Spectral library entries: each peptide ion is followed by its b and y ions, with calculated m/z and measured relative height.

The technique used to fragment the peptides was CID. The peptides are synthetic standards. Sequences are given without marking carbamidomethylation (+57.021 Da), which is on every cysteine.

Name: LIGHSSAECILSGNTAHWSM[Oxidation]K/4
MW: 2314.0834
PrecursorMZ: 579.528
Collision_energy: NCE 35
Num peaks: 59
191.094 1 y3²⁺
211.132 5 b4²⁺
227.175 20 b2
235.444 5 y5³⁺
259.123 6 y6³⁺
284.133 8 y4²⁺
284.197 8 b3
294.148 3 y2
298.164 4 b6²⁺
381.180 10 y3
388.181 5 y6²⁺
398.203 40 b8²⁺
416.533 91 y11³⁺
421.256 33 b4
454.227 59 y12³⁺
478.219 319 b9²⁺
495.727 35 y8²⁺
507.571 96 y13³⁺
508.288 56 b5
534.761 309 b10²⁺
550.585 55 y14³⁺
567.753 999 y10²⁺
574.264 19 y15³⁺
583.618 6 b17³⁺
591.303 100 b11²⁺
595.320 14 b6
603.275 19 y16³⁺
624.296 606 y11²⁺
632.286 16 y17³⁺
634.819 75 b12²⁺
645.644 7 b18³⁺
663.330 29 b13²⁺
666.357 60 b7
674.655 13 b19³⁺
677.972 6 y18³⁺
680.838 333 y12²⁺
696.979 160 y19³⁺
704.318 13 y5
720.351 18 b14²⁺
734.674 23 y20³⁺
760.853 136 y13²⁺
775.356 20 y6
795.400 81 b8
806.393 7 b16²⁺
825.374 14 y14²⁺
860.893 4 y15²⁺
876.403 3 y7
904.409 5 y16²⁺
947.925 8 y17²⁺
955.430 105 b9
967.963 1 b18²⁺
990.446 2 y8
1011.479 14 b19²⁺
1047.468 2 y9
1068.514 52 b10
1084.996 1 b20²⁺
1101.507 1 y20²⁺
1134.500 1 y10
1181.598 1 b11

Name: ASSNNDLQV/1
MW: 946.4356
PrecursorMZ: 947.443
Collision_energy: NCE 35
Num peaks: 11
359.229 32 y3
360.151 17 b4
474.194 19 b5
474.256 19 y4
588.299 13 y5
589.221 94 b6
702.305 468 b7
702.342 468 y6
789.374 101 y7
830.364 999 b8
876.406 16 y8

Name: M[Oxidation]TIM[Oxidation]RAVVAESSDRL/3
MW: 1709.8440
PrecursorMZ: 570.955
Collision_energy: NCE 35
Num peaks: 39
202.119 3 y3²⁺
249.090 14 b2
288.203 87 y2
289.151 11 y5²⁺
333.159 11 b5²⁺
353.672 19 y6²⁺
362.174 19 b3
368.678 89 b6²⁺
389.190 50 y7²⁺
403.230 143 y3
418.212 364 b7²⁺
438.725 111 y8²⁺
467.746 638 b8²⁺
488.259 17 y9²⁺
490.262 337 y4
503.265 589 b9²⁺
509.210 37 b4
523.777 14 y10²⁺
567.786 1 b10²⁺
577.294 376 y5
601.828 78 y11²⁺
611.302 399 b11²⁺
654.818 80 b12²⁺
665.311 9 b5
675.346 68 y12²⁺
706.337 447 y6
712.331 22 b13²⁺
731.888 195 y13²⁺
736.348 55 b6
777.374 352 y7
782.412 29 y14²⁺
790.382 999 b14²⁺
835.416 212 b7
876.442 219 y8
934.485 116 b8
975.511 11 y9
1005.522 31 b9
1134.565 3 b10
1221.597 1 b11

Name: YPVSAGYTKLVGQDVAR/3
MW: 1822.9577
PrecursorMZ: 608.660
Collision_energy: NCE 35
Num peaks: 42
175.119 2 y1
246.156 6 y2
261.123 69 b2
294.659 2 y5²⁺
323.169 4 y6²⁺
345.224 49 y3
360.192 59 b3
372.704 15 y7²⁺
429.246 25 y8²⁺
447.224 21 b4
460.251 38 y4
484.248 9 b9²⁺
493.293 28 y9²⁺
518.261 36 b5
540.790 41 b10²⁺
543.817 43 y10²⁺
575.282 18 b6
588.310 34 y5
590.324 53 b11²⁺
625.349 52 y11²⁺
645.331 319 y6
653.859 279 y12²⁺
682.864 5 b13²⁺
689.378 265 y13²⁺
732.894 999 y14²⁺
738.346 23 b7
740.378 77 b14²⁺
744.400 151 y7
782.428 767 y15²⁺
789.912 6 b15²⁺
825.430 7 b16²⁺
830.954 216 y16²⁺
839.393 20 b8
857.484 79 y8
967.488 34 b9
985.579 10 y9
1080.572 11 b10
1086.627 10 y10
1179.641 5 b11
1236.662 2 b12
1249.690 1 y11
1306.711 1 y12

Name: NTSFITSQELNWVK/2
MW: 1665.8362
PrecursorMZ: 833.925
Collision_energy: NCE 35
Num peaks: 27
246.181 10 y2
303.130 23 b3
432.261 214 y3
450.198 61 b4
502.264 6 y8²⁺
546.303 249 y4
563.282 112 b5
609.330 13 y10²⁺
659.388 84 y5
664.330 42 b6
682.864 21 y11²⁺
726.380 76 y12²⁺
751.362 25 b7
776.904 154 y13²⁺
788.430 155 y6
879.421 16 b8
916.489 105 y7
1003.521 371 y8
1008.463 39 b9
1104.568 999 y9
1121.547 74 b10
1217.652 683 y10
1235.590 68 b11
1364.721 129 y11
1421.670 49 b12
1451.753 94 y12
1520.738 83 b13

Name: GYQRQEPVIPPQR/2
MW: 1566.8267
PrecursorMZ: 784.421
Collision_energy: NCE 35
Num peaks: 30
221.092 1 b2
303.178 14 y2
349.151 21 b3
355.221 12 y6²⁺
400.230 47 y3
430.206 7 b7²⁺
468.269 5 y8²⁺
497.283 847 y4
505.252 106 b4
532.298 10 y9²⁺
584.809 15 b10²⁺
610.349 136 y10²⁺
610.367 136 y5
633.310 75 b5
633.336 75 b11²⁺
674.378 60 y11²⁺
697.365 27 b12²⁺
709.436 40 y6
762.353 843 b6
806.488 999 y7
859.406 18 b7
935.531 100 y8
958.474 143 b8
1063.589 202 y9
1071.558 852 b9
1168.611 47 b10
1219.691 3 y10
1265.664 8 b11
1347.749 2 y11
1393.722 135 b12

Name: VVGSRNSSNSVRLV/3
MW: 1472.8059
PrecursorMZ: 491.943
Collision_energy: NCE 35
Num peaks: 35
194.139 1 y3²⁺
199.144 58 b2
231.170 1 y2
250.153 1 b5²⁺
256.166 2 b3
287.190 1 y5²⁺
307.174 1 b6²⁺
343.198 1 b4
344.211 5 y6²⁺
350.690 2 b7²⁺
387.271 9 y3
387.727 9 y7²⁺
394.206 8 b8²⁺
431.243 2 y8²⁺
451.228 12 b9²⁺
486.340 8 y4
488.265 1 y9²⁺
499.299 1 b5
544.278 3 b11²⁺
566.315 3 y10²⁺
573.372 17 y5
609.831 12 y11²⁺
613.342 1 b6
622.329 2 b12²⁺
638.342 999 y12²⁺
678.871 16 b13²⁺
687.415 52 y6
687.876 52 y13²⁺
700.374 2 b7
774.447 2 y7
787.406 4 b8
861.479 1 y8
901.449 1 b9
975.522 1 y9
988.481 1 b10

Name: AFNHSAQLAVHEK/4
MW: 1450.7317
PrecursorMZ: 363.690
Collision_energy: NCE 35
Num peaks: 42
147.113 8 y1
171.432 3 y4³⁺
195.111 4 y5³⁺
207.111 8 y3²⁺
219.113 70 b2
235.611 12 b4²⁺
256.645 9 y4²⁺
275.492 5 y7³⁺
276.155 12 y2
279.127 37 b5²⁺
292.164 26 y5²⁺
299.171 3 y8³⁺
314.646 70 b6²⁺
328.182 17 y9³⁺
333.156 4 b3
348.706 47 y6²⁺
373.868 12 y10³⁺
378.675 15 b7²⁺
411.883 999 y11³⁺
413.214 49 y3
435.217 25 b8²⁺
435.883 18 b12³⁺
448.253 20 y8²⁺
460.905 550 y12³⁺
470.215 15 b4
470.735 15 b9²⁺
491.769 29 y9²⁺
512.283 61 y4
520.270 3 b10²⁺
557.247 5 b5
560.299 17 y10²⁺
583.320 38 y5
588.799 1 b11²⁺
628.284 17 b6
653.320 1 b12²⁺
690.855 1 y12²⁺
696.404 22 y6
756.342 4 b7
869.426 2 b8
895.500 1 y8
940.464 1 b9
982.532 1 y9

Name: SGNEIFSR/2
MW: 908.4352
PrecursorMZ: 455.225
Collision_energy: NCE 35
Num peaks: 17
145.061 25 b2
175.119 34 y1
259.104 56 b3
261.655 4 y4²⁺
262.151 231 y2
326.177 4 y5²⁺
383.198 338 y6²⁺
388.146 330 b4
409.219 999 y3
411.709 25 y7²⁺
501.230 336 b5
522.303 710 y4
648.299 83 b6
651.346 250 y5
735.331 22 b7
765.389 103 y6
822.410 10 y7

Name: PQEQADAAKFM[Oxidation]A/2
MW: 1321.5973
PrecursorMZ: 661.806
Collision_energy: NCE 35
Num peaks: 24
226.119 514 b2
237.090 154 y2
355.161 609 b3
384.159 537 y3
385.181 57 y7²⁺
470.230 17 b9²⁺
483.220 455 b4
512.254 798 y4
543.764 180 b10²⁺
554.257 454 b5
583.291 543 y5
613.280 162 y11²⁺
617.282 585 b11²⁺
654.328 999 y6
669.284 512 b6
740.321 194 b7
769.355 648 y7
811.358 539 b8
840.392 662 y8
939.453 465 b9
968.451 392 y9
1086.521 255 b10
1097.493 973 y10
1225.552 6 y11

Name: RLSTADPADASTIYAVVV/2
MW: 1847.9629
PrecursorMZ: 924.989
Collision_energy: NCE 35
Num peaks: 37
270.192 4 b2
316.223 6 y3
357.224 8 b3
387.260 5 y4
458.272 6 b4
464.230 3 b9²⁺
499.749 5 b10²⁺
529.309 20 b5
543.265 8 b11²⁺
550.324 38 y5
593.789 1 b12²⁺
644.336 146 b6
650.331 18 b13²⁺
663.408 6 y6
731.862 44 b14²⁺
741.389 7 b7
764.455 15 y7
767.381 271 b15²⁺
812.426 23 b8
816.915 999 b16²⁺
851.487 10 y8
866.449 867 b17²⁺
927.453 3 b9
998.490 44 b10
1037.551 3 y10
1085.522 27 b11
1108.589 2 y11
1186.570 22 b12
1205.641 50 y12
1299.654 199 b13
1391.705 1 y14
1462.717 53 b14
1492.753 3 y15
1533.754 47 b15
1579.785 3 y16
1632.823 42 b16
1692.869 1 y17

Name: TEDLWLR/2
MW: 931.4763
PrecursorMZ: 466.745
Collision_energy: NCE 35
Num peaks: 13
175.119 52 y1
231.098 354 b2
288.203 95 y2
294.187 1 y4²⁺
346.124 156 b3
416.222 5 y6²⁺
459.209 91 b4
474.282 256 y3
587.366 125 y4
645.288 37 b5
702.393 999 y5
758.372 35 b6
831.436 24 y6

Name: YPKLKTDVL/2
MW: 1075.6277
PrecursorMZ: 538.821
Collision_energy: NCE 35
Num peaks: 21
231.170 37 y2
261.123 76 b2
288.174 7 y5²⁺
315.702 2 b5²⁺
346.197 3 y3
366.226 5 b6²⁺
389.218 55 b3
408.763 457 y7²⁺
423.740 92 b7²⁺
447.245 13 y4
457.289 477 y8²⁺
473.274 999 b8²⁺
502.302 78 b4
575.340 69 y5
630.397 47 b5
688.424 157 y6
731.445 27 b6
816.519 192 y7
846.472 94 b7
913.572 54 y8
945.540 53 b8